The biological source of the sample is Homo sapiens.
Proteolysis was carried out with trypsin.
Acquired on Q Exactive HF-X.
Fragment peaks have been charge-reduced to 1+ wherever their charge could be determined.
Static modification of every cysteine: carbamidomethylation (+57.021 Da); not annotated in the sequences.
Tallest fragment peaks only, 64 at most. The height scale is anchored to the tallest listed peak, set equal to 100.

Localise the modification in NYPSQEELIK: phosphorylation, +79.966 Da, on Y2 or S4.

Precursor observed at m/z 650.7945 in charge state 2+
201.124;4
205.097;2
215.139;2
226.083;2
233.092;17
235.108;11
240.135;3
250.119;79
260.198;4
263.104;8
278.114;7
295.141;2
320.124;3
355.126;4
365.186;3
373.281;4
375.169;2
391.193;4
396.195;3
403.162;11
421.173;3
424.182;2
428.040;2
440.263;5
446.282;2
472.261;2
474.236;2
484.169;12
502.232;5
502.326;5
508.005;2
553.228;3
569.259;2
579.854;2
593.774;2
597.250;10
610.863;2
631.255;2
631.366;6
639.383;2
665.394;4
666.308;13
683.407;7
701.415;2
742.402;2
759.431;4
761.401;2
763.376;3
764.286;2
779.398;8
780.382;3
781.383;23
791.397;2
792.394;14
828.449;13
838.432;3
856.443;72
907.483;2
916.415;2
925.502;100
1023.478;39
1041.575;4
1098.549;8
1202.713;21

The peptide is NYPS(ph)QEELIK; the site is S4. With the modification on S4 there is a fit to b2 at 278.114, b3 at 375.169 and y8 at 1023.478; with it on Y2 there is not.

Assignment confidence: 99%
Annotation: {"260.198": "y2 +IK", "373.281": "y3 +L", "502.326": "y4 +E", "631.366": "y5 +E", "759.431": "y6 +Q", "1023.478": "y8 +PS(ph)", "593.774": "y9(2+) +Y", "278.114": "b2 +NY", "375.169": "b3 +P", "742.402": "y6-NH3", "828.449": "y7-H3PO4", "925.502": "y8-H3PO4", "250.119": "a2", "764.286": "int(PS(ph)QEEL)"}